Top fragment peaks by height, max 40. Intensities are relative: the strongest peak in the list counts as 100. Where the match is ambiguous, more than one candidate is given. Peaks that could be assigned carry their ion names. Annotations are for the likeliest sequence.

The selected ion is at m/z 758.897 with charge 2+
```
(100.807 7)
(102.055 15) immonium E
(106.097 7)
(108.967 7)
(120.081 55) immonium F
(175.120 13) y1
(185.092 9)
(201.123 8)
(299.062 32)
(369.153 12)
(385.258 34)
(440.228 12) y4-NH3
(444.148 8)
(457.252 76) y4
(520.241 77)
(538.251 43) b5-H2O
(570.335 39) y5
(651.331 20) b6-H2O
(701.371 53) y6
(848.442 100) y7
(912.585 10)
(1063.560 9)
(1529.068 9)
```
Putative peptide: (pyro)-QLETTLFMLPANR
Match confidence: 0.90
Modifications: cyclisation to pyroglutamate on the N-terminus
Elemental formula: C68H109N17O20S
Backbone bonds with an ion: 5 of 12
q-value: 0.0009
Taxon: Trypanosoma brucei
Observed mass: 1515.779 Da

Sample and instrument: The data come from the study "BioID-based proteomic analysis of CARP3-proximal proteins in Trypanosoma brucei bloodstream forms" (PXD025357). The material is from Trypanosoma brucei. Sample conditions: material: cells; time: bloodstream form. The proteins underwent trypsin digestion. The measurements were made on Q Exactive. Fragment m/z values are singly charged equivalents where a charge could be assigned, and as recorded otherwise.